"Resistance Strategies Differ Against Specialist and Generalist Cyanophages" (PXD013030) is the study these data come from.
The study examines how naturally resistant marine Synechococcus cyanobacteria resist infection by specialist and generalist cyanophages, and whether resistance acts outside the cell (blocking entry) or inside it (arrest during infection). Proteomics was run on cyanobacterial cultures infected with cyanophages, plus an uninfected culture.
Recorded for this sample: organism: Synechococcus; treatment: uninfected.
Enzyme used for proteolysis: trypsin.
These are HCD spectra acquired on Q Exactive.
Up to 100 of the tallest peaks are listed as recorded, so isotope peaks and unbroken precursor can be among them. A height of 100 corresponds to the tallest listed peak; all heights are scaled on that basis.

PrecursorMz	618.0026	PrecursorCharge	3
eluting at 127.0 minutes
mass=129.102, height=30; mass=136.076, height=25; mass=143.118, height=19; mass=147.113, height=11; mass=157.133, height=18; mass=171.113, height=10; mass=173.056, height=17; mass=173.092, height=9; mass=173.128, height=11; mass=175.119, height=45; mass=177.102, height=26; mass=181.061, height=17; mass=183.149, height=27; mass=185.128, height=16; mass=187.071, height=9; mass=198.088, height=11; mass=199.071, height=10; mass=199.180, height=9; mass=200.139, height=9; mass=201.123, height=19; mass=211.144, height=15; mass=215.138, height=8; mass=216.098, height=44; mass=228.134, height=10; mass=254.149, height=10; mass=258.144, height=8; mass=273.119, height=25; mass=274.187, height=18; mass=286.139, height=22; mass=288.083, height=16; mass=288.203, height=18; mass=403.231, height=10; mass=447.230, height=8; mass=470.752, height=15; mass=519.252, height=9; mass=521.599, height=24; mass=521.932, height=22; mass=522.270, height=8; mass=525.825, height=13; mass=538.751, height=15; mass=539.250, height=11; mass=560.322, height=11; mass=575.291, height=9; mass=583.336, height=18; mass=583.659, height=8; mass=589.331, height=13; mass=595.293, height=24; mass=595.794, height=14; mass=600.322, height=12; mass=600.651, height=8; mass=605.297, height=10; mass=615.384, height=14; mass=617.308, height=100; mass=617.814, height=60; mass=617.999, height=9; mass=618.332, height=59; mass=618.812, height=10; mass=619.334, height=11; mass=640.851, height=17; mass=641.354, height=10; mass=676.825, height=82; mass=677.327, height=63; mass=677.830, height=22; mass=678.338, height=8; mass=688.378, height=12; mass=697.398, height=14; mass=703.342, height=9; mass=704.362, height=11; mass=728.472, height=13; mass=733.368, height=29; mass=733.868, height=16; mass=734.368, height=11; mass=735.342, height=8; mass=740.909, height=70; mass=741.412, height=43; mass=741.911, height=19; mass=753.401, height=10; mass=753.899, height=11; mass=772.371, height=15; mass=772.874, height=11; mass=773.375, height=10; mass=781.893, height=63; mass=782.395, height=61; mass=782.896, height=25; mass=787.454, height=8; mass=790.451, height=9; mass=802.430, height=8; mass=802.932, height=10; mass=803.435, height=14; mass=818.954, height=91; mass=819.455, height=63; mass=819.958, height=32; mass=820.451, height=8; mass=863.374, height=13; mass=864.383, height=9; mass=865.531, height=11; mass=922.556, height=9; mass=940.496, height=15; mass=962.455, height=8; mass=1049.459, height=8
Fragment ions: y1 +R (175.119), y2 +V (274.187), y5 +EVI (615.384), y6 +I (728.472), y7 +H(cam) (922.556), y8++ +K (525.825), y9++ +D (583.336), y10++ +D (640.851), y11++ +I (697.398), y12++ +S (740.909), y13++ +V (790.451), y14++ +G (818.954), b2 +SQ (216.098), b3 +G (273.119), b13++ (733.368), b2-H2O (198.088), b2-NH3 (199.071), prec+++ (617.999), y10++ M+1 (641.354), b13++ M+1 (733.868), b13++ M+2 (734.368), y12++ M+1 (741.412), y12++ M+2 (741.911), y14++ M+1 (819.455), y14++ M+2 (819.958)
First choice: SQGVSIDDKH(cam)IEVIVR (prob. 80%); alternatively SQGVSIDDK(cam)HIEVIVR (prob. 10%)
Positional isomers that this scan does not fully resolve.
Precursor neutral mass: 1850.986 Da